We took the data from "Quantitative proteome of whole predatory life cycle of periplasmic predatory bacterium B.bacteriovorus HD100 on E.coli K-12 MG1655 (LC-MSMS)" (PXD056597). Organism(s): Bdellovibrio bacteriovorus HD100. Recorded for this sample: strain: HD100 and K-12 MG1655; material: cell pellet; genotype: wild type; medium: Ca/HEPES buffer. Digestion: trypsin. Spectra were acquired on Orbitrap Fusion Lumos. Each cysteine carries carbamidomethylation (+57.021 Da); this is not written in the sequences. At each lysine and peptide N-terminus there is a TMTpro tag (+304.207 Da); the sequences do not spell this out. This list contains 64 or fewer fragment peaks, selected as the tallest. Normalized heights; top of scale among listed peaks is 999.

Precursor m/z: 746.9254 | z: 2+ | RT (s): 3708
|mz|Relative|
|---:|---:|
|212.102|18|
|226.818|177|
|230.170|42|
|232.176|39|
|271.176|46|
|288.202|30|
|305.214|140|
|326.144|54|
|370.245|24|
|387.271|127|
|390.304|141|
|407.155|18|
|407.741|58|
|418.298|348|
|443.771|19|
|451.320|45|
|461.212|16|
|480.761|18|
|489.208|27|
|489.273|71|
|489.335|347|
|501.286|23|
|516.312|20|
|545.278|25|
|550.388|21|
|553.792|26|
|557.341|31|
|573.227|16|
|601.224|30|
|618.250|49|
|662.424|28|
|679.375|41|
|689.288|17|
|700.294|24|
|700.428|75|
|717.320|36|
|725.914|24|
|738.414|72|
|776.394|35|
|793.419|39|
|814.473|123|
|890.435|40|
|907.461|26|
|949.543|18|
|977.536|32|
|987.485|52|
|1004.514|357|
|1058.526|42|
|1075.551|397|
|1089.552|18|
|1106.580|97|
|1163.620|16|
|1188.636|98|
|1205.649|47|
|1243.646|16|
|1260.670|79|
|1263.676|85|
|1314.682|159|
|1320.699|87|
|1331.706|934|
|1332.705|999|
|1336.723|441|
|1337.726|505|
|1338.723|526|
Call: IAPNNYEVLR (confident, 99%)
Chemical formula: C61[13C]7H110N16[15N]2O19 | Monoisotopic mass: 1491.8370 Da | Precursor error: -0.5 ppm | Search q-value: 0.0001 | Neutral mass: 1491.836 Da | Stretches of unproven order: L9-R10
Assigned peaks:
1075.551	y9
1004.514	y8
418.298	b1
489.335	b2
390.304	a1
305.214	tag ion
387.271	y3
814.473	b5
1106.580	b7
700.428	b4
738.414	prec-NH3(2+)
326.144	int(PNN)
987.485	y8-NH3
618.250	int(PNNYE)
1205.649	b8
271.176	y2-NH3
1058.526	y9-NH3
679.375	y5
890.435	y7-NH3
793.419	y6
717.320	int(PNNYEV)
776.394	y6-NH3
977.536	b6
288.202	y2
489.208	int(PNNY)
907.461	y7
370.245	y3-NH3
516.312	y4
407.155	int(NYE)
949.543	a6
1089.552	b7-NH3